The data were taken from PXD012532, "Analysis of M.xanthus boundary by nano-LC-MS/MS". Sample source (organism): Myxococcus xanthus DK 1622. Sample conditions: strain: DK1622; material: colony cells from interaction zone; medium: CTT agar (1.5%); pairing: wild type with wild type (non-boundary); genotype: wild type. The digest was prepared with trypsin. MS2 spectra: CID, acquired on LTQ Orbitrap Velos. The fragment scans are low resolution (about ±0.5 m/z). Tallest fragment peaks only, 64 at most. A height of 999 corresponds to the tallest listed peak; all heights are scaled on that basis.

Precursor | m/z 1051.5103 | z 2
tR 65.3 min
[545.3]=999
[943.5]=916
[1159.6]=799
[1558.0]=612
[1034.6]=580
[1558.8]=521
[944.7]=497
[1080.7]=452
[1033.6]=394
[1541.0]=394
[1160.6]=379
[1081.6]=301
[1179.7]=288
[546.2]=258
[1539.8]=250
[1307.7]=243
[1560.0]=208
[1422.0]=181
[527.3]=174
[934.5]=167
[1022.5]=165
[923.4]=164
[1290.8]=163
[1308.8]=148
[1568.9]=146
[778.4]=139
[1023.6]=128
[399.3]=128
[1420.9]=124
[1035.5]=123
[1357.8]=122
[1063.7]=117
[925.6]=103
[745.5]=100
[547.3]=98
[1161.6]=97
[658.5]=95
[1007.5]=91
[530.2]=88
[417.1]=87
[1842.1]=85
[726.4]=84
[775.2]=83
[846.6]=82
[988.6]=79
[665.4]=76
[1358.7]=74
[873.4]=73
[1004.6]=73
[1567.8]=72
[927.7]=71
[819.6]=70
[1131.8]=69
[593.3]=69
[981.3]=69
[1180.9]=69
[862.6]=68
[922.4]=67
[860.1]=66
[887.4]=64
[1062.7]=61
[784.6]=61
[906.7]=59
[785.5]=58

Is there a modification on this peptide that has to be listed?
No modification to report.

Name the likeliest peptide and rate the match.
YANGEFIQVHPTSIPGEDK
P(correct): 99%

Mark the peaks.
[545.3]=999 y5
[943.5]=916 y9
[1159.6]=799 b10
[1558.0]=612 b14
[1034.6]=580 unknown
[1558.8]=521 b14 iso1
[944.7]=497 unknown
[1080.7]=452 y10
[1033.6]=394 unknown
[1541.0]=394 unknown
[1160.6]=379 b10 iso1
[1081.6]=301 y10 iso1
[1179.7]=288 y11
[546.2]=258 y5 iso1
[1539.8]=250 b14-H2O
[1307.7]=243 y12
[1560.0]=208 unknown
[1422.0]=181 unknown
[527.3]=174 y5-H2O
[934.5]=167 y17²⁺
[1022.5]=165 b9
[923.4]=164 b8
[1290.8]=163 unknown
[1308.8]=148 y12 iso1
[1568.9]=146 unknown
[778.4]=139 b7-NH3
[1023.6]=128 b9 iso1
[399.3]=128 unknown
[1420.9]=124 y13
[1035.5]=123 unknown
[1357.8]=122 b12
[1063.7]=117 unknown
[925.6]=103 y9-H2O or y17-H2O²⁺
[745.5]=100 y7
[547.3]=98 unknown
[1161.6]=97 unknown
[658.5]=95 y6
[1007.5]=91 unknown
[530.2]=88 unknown
[417.1]=87 unknown
[1842.1]=85 unknown
[726.4]=84 unknown
[775.2]=83 unknown
[846.6]=82 y8
[988.6]=79 unknown
[665.4]=76 b6-NH3
[1358.7]=74 b12 iso1
[873.4]=73 unknown
[1004.6]=73 b9-H2O
[1567.8]=72 y14
[927.7]=71 unknown
[819.6]=70 unknown
[1131.8]=69 unknown
[593.3]=69 unknown
[981.3]=69 unknown
[1180.9]=69 unknown
[862.6]=68 unknown
[922.4]=67 unknown
[860.1]=66 unknown
[887.4]=64 unknown
[1062.7]=61 unknown
[784.6]=61 y14²⁺
[906.7]=59 unknown
[785.5]=58 unknown

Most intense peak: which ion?
The ion y5 accounts for m/z 545.3: the last 5 residues (PGEDK), charge 1+.

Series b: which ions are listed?
b8, b9, b10, b12 and b14.

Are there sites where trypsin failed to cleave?
None.

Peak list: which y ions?
y5, y6, y7, y8, y9, y10, y11, y12, y13, y14 and y17.